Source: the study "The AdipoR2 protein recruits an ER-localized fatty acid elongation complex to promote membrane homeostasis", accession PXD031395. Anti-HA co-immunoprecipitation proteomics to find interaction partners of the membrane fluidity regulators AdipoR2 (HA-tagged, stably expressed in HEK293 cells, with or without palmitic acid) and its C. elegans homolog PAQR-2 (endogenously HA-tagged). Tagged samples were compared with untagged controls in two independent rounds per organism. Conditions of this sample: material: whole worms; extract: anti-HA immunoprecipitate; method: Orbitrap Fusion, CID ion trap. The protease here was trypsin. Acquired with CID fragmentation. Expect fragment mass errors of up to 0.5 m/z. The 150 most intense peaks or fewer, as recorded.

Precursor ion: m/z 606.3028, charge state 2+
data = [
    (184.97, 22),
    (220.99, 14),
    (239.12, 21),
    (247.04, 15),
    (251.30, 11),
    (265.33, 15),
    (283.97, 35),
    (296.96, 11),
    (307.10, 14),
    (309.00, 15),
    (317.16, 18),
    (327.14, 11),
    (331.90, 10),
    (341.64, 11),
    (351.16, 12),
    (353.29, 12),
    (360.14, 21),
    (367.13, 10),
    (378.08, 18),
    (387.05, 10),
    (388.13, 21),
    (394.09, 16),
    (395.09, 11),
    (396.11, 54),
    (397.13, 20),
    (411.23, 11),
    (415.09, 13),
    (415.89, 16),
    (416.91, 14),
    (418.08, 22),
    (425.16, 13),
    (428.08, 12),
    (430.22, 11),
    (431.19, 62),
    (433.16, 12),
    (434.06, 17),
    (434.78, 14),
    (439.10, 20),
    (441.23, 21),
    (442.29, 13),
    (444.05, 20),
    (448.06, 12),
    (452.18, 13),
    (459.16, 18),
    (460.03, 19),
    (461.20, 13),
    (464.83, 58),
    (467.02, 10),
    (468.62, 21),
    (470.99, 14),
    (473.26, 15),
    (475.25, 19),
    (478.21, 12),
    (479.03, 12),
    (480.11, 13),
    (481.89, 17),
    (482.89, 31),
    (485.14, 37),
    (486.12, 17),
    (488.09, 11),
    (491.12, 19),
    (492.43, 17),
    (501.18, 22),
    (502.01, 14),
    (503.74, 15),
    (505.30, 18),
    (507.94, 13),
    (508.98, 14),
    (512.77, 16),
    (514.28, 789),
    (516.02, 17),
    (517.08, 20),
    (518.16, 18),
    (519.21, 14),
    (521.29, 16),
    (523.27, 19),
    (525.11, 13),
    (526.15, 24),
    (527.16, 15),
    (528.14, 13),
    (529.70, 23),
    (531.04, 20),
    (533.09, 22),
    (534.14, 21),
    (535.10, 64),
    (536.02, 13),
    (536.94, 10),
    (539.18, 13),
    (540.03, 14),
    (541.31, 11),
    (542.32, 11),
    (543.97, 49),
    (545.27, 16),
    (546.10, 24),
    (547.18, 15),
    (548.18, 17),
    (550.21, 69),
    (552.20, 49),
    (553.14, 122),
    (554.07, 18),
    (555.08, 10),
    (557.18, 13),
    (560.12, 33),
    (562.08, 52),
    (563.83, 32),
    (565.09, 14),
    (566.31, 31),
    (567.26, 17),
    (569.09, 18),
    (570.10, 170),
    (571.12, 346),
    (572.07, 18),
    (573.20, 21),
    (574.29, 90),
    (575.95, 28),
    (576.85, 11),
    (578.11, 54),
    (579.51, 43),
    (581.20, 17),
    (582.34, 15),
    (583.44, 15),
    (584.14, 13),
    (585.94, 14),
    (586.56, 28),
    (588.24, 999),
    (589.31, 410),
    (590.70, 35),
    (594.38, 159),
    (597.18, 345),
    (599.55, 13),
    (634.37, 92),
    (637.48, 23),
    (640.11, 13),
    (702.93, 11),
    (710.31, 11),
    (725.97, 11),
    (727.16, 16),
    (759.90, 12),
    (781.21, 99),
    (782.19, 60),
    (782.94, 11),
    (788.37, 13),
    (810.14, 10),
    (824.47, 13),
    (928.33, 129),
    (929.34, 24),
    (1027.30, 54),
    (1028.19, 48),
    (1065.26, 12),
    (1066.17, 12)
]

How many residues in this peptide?
11 residues.

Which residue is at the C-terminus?
Lysine (K).

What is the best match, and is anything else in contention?
AIVM[+15.9949]FC[+45.9877]PAGLK [very strong, 99%]

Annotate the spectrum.
y4 (388.13); y5 (485.14); y6 (634.37); y7 (781.21); y8 (928.33); y9 (1027.30); y9^2 (514.28); y10^2 (571.12); b2 (184.97); b3 (283.97); b4 (431.19); b5 (578.11); b5-18 (560.12); a5 (550.21); precursor-18^2 (597.18); y7 isotope (782.19); y8 isotope (929.34)

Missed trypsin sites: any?
No site was missed.

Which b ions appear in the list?
b2, b3, b4 and b5.